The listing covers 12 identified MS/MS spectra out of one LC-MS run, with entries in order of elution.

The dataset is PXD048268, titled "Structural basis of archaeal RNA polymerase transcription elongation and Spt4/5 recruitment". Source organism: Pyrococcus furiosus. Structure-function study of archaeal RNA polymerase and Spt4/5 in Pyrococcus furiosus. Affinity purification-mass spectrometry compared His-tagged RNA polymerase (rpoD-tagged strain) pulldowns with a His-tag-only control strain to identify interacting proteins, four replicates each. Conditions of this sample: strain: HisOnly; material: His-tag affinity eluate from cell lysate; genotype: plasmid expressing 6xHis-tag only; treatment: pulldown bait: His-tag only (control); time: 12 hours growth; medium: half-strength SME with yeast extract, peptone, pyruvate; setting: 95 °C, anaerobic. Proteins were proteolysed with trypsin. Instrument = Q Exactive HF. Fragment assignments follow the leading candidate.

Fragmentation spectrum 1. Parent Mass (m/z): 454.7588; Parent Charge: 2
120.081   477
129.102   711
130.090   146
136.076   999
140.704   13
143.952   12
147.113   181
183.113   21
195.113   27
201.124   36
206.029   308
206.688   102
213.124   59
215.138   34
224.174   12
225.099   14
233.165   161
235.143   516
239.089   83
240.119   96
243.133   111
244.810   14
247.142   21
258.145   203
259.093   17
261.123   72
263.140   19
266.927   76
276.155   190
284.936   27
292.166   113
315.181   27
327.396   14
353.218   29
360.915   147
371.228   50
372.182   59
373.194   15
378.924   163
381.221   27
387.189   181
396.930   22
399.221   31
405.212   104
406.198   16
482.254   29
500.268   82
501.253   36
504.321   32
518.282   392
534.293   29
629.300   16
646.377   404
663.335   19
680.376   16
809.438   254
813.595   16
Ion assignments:
ion	m/z
y1	147.113
y2	276.155
y4	518.282
y5	646.377
y6	809.438
b2	263.140
b4	504.321
y1-H2O	129.102
y2-H2O	258.145
y3-H2O	387.189
y4-H2O	500.268
y4-NH3	501.253
y5-NH3++	315.181
b6-NH3++	373.194
a2	235.143
LE-CO internal	215.138
LE internal	243.133
EE internal	259.093
YK internal	292.166
KLE-H2O internal	353.218
KLE internal	371.228
YKLE internal	534.293
Y immonium	136.076
Sequences that fit:
1. VYKLEEK, probability 99%
Molecular formula: C42H69N9O13; Monoisotopic mass: 907.5015 Da; Explained intensity: 65%; From protein: Toprim domain-containing protein (PF1867, Q8TZW0); Protein's organism: Pyrococcus furiosus; Precursor neutral mass: 907.503 Da

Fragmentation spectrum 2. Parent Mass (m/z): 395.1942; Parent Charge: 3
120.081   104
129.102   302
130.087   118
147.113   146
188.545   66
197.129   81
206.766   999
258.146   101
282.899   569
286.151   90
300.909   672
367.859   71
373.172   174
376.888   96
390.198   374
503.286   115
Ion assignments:
ion	m/z
y1	147.113
y3	390.198
y4	503.286
y1-H2O	129.102
y1-NH3	130.087
y2-H2O	258.146
y3-NH3	373.172
F immonium	120.081
Sequences that fit:
1. M[Oxidation]KFEELNEK, probability 90%
Molecular formula: C51H82N12O18S; Monoisotopic mass: 1182.5591 Da; Explained intensity: 35%; From protein: TBP-interacting protein (PF0607, Q8U365); Protein's organism: Pyrococcus furiosus; Precursor neutral mass: 1182.561 Da

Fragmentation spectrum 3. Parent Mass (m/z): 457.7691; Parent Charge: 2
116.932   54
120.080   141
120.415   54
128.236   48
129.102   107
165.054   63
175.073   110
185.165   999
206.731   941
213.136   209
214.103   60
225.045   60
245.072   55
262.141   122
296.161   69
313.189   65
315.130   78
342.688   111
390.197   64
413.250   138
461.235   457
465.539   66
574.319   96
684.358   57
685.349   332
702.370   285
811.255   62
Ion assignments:
ion	m/z
y2	262.141
y3	390.197
y4	461.235
y5	574.319
y6	702.370
y1-H2O	129.102
y6-H2O	684.358
y6-NH3	685.349
y6-H2O++	342.688
a2	185.165
QLA internal	313.189
AQD internal	315.130
Sequences that fit:
1. VIQLAQDK, probability 99%
Molecular formula: C40H71N11O13; Monoisotopic mass: 913.5233 Da; Explained intensity: 57%; From protein: Short-chain dehydrogenase (PFDSM3638_00685, A0A5C0XMJ9); Protein's organism: Pyrococcus furiosus; Precursor neutral mass: 913.524 Da

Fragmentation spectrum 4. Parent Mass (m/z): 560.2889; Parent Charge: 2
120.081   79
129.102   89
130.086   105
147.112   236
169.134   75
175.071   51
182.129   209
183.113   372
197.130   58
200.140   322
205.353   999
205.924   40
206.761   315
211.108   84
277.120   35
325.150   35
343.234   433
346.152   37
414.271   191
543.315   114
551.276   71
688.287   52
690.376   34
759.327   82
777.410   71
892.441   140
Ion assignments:
ion	m/z
y1	147.112
y3	343.234
y4	414.271
y5	543.315
y6	690.376
y7	777.410
y8	892.441
y1-H2O	129.102
y1-NH3	130.086
b2-NH3	211.108
b3-H2O	325.150
b6-H2O	688.287
b7-H2O	759.327
a2	200.140
parent-H2O++	551.276
PV-CO internal	169.134
PV internal	197.130
FE internal	277.120
F immonium	120.081
Sequences that fit:
1. QVDSFEAPVK, probability 99%
Molecular formula: C50H78N12O17; Monoisotopic mass: 1118.5608 Da; Explained intensity: 53%; From protein: Pyridoxal 5'-phosphate synthase subunit PdxT (pdxT, Q8TH23); Protein's organism: Pyrococcus furiosus; Precursor neutral mass: 1118.563 Da

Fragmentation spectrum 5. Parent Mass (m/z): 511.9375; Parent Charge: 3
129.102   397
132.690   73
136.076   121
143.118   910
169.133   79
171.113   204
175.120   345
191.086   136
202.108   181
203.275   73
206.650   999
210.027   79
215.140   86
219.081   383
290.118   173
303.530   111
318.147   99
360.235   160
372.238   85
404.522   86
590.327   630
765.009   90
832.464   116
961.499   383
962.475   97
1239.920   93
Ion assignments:
ion	m/z
y1	175.120
y3	360.235
y5	590.327
y7	832.464
y8	961.499
b2	171.113
b3	318.147
a2	143.118
M[Oxidation]A-CO internal	191.086
IT internal	215.140
M[Oxidation]A internal	219.081
M[Oxidation]AA internal	290.118
Sequences that fit:
1. AVM[Oxidation]AAIEEITEGKR, probability 99%
Molecular formula: C64H112N18O23S; Monoisotopic mass: 1532.7868 Da; Explained intensity: 59%; From protein: Xaa-Pro dipeptidase (pepQ, P81535); Protein's organism: Pyrococcus furiosus; Precursor neutral mass: 1532.791 Da

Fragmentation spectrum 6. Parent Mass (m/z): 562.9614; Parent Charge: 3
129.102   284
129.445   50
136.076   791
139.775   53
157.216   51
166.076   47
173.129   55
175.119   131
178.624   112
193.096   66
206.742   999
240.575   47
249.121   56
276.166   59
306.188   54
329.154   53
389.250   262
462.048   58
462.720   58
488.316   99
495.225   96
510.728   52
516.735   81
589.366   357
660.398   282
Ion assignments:
ion	m/z
y1	175.119
y2	276.166
y3	389.250
y4	488.316
y5	589.366
y6	660.398
Y immonium	136.076
Sequences that fit:
1. AKSYEEVGYATVLTR, probability 90%
Molecular formula: C75H119N19O25; Monoisotopic mass: 1685.8625 Da; Explained intensity: 47%; From protein: Molybdopterin adenylyltransferase (moaB, Q8U3T3); Protein's organism: Pyrococcus furiosus; Precursor neutral mass: 1685.862 Da

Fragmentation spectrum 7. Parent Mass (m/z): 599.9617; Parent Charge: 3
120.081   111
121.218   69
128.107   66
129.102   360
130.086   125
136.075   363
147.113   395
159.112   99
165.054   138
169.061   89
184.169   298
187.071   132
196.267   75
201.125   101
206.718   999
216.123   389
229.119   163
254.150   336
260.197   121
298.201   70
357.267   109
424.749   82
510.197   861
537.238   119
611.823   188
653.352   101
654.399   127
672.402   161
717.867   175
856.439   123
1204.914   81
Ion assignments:
ion	m/z
y1	147.113
y2	260.197
y10++	611.823
b2	187.071
y1-H2O	129.102
y1-NH3	130.086
b2-H2O	169.061
Y immonium	136.075
Sequences that fit:
1. EGIEM[Oxidation]SREEAYNLLK, probability 90%
Molecular formula: C76H124N20O28S; Monoisotopic mass: 1796.8615 Da; Explained intensity: 27%; Precursor neutral mass: 1796.863 Da

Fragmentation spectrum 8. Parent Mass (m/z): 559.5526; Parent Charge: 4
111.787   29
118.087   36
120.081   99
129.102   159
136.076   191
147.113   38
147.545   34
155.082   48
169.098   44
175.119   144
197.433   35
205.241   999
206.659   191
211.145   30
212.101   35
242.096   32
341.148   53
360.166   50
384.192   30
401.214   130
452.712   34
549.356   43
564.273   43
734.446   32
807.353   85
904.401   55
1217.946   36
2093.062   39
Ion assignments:
ion	m/z
y1	175.119
y3	401.214
y4	564.273
y7	807.353
y8	904.401
y8++	452.712
y3-NH3	384.192
b2-NH3	211.145
PGG internal	212.101
F immonium	120.081
Y immonium	136.076
Sequences that fit:
1. VKEYGKPIVFVAPGGEYPER, probability 90%
Molecular formula: C105H159N25O29; Monoisotopic mass: 2234.1736 Da; Explained intensity: 32%; From protein: acetate--CoA ligase (ADP-forming) (PFDSM3638_01105, A0A5C0XNE9); Protein's organism: Pyrococcus furiosus; Precursor neutral mass: 2234.181 Da

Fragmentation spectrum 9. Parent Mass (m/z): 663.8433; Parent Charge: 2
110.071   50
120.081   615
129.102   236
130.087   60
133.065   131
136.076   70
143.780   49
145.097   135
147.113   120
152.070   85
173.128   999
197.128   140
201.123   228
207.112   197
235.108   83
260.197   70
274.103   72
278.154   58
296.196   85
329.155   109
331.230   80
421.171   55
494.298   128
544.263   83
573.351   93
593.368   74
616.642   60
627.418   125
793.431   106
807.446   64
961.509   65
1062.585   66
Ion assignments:
ion	m/z
y1	147.113
y2	278.154
y5	573.351
y7	793.431
b2	235.108
b4	421.171
y1-H2O	129.102
y1-NH3	130.087
a2	207.112
SGE internal	274.103
PVV internal	296.196
F immonium	120.081
Y immonium	136.076
Sequences that fit:
1. FSGEIGYPVVMK, probability 99%
Molecular formula: C62H95N13O17S; Monoisotopic mass: 1325.6690 Da; Explained intensity: 40%; From protein: Acetate--CoA ligase [ADP-forming] I subunit beta (acdBI, E7FHP1); Protein's organism: Pyrococcus furiosus; Precursor neutral mass: 1325.672 Da

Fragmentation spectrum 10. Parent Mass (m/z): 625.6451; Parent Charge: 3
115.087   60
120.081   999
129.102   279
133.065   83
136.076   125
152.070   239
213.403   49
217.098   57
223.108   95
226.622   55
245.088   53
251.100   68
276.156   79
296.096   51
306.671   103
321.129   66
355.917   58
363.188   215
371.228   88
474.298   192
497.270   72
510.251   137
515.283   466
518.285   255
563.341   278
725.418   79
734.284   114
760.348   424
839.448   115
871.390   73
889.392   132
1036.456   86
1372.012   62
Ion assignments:
ion	m/z
y2	276.156
y3	363.188
y4	510.251
y6	760.348
y7	889.392
y8	1036.456
b3	371.228
b5	515.283
b6++	306.671
b7	725.418
b8	839.448
y1-H2O	129.102
y7-H2O	871.390
b5-H2O	497.270
SY-CO internal	223.108
SY internal	251.100
F immonium	120.081
Y immonium	136.076
Sequences that fit:
1. KLESGPLNFESYFSEK, probability 99%
Molecular formula: C86H127N19O28; Monoisotopic mass: 1873.9098 Da; Explained intensity: 69%; From protein: Aspartate aminotransferase (PF0121, Q8U4G7); Protein's organism: Pyrococcus furiosus; Precursor neutral mass: 1873.913 Da

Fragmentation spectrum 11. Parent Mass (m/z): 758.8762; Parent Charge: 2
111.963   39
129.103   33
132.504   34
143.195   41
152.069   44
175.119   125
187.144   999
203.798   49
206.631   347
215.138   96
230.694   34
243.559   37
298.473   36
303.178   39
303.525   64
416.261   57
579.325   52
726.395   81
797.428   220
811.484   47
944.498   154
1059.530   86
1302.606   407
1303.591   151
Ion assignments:
ion	m/z
y1	175.119
y2	303.178
y3	416.261
y4	579.325
y5	726.395
y6	797.428
y7	944.498
y8	1059.530
y11	1302.606
b2	215.138
a2	187.144
Sequences that fit:
1. TLGGEDFAFYLQR, probability 99%
Molecular formula: C70H101N17O21; Monoisotopic mass: 1515.7358 Da; Explained intensity: 71%; Precursor neutral mass: 1515.738 Da

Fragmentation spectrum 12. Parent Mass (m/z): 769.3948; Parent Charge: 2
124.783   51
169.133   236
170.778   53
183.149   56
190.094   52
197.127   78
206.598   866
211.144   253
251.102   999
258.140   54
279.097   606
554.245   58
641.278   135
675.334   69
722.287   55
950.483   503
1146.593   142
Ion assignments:
ion	m/z
y4	554.245
y5	641.278
y8	950.483
b2	279.097
a2	251.102
PV-CO internal	169.133
LP-CO internal	183.149
PV internal	197.127
LP internal	211.144
PLVSYD internal	675.334
Sequences that fit:
1. DYLPVPLVSYDEK, probability 90%
Molecular formula: C72H108N14O23; Monoisotopic mass: 1536.7712 Da; Explained intensity: 70%; From protein: Probable glycine dehydrogenase (decarboxylating) subunit 2 (gcvPB, Q8TZJ2); Protein's organism: Pyrococcus furiosus; Precursor neutral mass: 1536.775 Da